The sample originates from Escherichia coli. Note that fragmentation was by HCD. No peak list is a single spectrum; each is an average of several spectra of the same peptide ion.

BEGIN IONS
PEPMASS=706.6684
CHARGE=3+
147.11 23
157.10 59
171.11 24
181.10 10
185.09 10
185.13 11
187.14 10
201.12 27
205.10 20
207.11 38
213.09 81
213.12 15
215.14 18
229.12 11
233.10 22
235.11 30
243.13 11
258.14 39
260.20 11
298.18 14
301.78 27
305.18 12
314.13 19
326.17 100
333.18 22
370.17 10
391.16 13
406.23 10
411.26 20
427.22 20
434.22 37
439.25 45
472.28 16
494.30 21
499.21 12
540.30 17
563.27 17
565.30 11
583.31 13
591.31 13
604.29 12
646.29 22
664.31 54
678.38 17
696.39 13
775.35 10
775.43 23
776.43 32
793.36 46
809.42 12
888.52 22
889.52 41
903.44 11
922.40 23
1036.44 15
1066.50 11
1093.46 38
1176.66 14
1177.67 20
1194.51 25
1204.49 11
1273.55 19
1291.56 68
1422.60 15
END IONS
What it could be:
1) GVTPDIIMPTGNEETETGEK	99%
Modifications: none
Molecular formula: C88H144N22O36S
Matched intensity: 54%
Bond coverage: 15 of 19
Species: Escherichia coli
Stretches of unproven order: G1-V2, P4-I6, G18-E19
Peak identities: 147.11 -> y1, 333.18 -> y3, 434.22 -> y4, 563.27 -> y5, 664.31 -> y6, 793.36 -> y7, 922.40 -> y8, 1036.44 -> y9, 1093.46 -> y10, 1194.51 -> y11, 1291.56 -> y12, 646.29 -> y12^2, 1422.60 -> y13, 157.10 -> b2, 258.14 -> b3, 583.31 -> b6, 696.39 -> b7, 775.35 -> y7-18, 1273.55 -> y12-18, 565.30 -> b6-18, 678.38 -> b7-18, 809.42 -> b8-18, 298.18 -> internal VTP, 314.13 -> internal TPD, 326.17 -> internal PDI, 370.17 -> internal PTGN, 427.22 -> internal TPDI, 439.25 -> internal PDII, 499.21 -> internal PTGNE